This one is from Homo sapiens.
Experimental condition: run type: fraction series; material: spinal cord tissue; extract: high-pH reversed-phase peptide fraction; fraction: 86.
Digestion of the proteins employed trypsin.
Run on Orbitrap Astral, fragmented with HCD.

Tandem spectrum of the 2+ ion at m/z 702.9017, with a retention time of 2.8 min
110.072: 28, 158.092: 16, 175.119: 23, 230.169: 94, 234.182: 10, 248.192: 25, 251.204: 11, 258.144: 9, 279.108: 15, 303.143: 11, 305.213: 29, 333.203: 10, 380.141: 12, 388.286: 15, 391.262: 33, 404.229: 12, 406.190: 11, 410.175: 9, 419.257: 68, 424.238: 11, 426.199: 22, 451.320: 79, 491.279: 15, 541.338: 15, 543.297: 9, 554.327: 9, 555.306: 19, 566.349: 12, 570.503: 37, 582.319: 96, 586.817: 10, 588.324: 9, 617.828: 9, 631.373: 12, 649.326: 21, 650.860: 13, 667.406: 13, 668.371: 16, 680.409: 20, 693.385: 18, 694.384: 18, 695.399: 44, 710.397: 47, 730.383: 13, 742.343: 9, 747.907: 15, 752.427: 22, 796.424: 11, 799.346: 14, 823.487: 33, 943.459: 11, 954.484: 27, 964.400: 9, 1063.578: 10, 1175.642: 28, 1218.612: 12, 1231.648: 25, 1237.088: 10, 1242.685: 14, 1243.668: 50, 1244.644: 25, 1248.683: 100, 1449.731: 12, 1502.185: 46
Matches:
#1 (+304.21)-NYIGSDK(+304.21) (98%)
Mods: a TMTpro tag on the N-terminus and a TMTpro tag on K7
Elemental formula: C50[13C]14H103N11[15N]4O19
Monoisotopic mass: 1403.7906 Da
Precursor mass error: -1.2 ppm
Cleavages seen: 6 of 6
Observed mass: 1403.789 Da
Cleavage: one end was not made by the enzyme
Residues whose order the peaks leave open: none
Peak identities: {"582.319": "b2", "451.320": "y1", "419.257": "b1", "710.397": "y4", "695.399": "b3", "823.487": "y5", "391.262": "a1", "305.213": "cleaved tag", "954.484": "b6", "752.427": "b4", "694.384": "precursor-17^2+", "693.385": "y4-17", "667.406": "a3", "566.349": "y2", "258.144": "internal-IGS", "554.327": "a2"}